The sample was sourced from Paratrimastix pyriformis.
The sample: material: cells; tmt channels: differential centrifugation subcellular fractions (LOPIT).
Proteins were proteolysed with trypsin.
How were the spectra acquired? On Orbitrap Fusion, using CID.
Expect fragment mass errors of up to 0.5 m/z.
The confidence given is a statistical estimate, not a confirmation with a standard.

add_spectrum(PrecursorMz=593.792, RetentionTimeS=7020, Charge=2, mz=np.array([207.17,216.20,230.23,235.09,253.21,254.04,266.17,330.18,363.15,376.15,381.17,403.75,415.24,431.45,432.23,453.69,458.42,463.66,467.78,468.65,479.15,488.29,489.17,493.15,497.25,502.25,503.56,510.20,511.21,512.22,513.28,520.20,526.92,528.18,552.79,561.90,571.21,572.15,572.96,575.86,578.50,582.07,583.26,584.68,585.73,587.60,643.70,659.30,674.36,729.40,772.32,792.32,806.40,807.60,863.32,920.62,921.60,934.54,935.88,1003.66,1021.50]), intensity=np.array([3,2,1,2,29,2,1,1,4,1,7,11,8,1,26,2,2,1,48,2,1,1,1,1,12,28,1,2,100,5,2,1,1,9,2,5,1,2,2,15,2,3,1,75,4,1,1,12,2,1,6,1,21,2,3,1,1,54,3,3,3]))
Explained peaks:
| m/z | ion |
|---|---|
| 253.21 | y2 +SF |
| 381.17 | y4 +GA |
| 528.18 | y5 +M(ox) |
| 772.32 | y7 +PF |
| 415.24 | b2 +(tmt)-AN |
| 659.30 | b4 +PF |
| 806.40 | b5 +M(ox) |
| 863.32 | b6 +G |
| 934.54 | b7 +A |
| 1021.50 | b8 +S |
| 363.15 | y4-H2O |
| 584.68 | precursor-H2O++ |
| 807.60 | b5 isotope |
Plausible peptides:
#1 (tmt)-ANPFM(ox)GASF | 99%
Elemental formula: C51[13C]4H80N11[15N]O15S; Bonds covered: 6 of 8; Observed mass: 1185.569 Da; Order taken from the database: A1-N2, P3-F4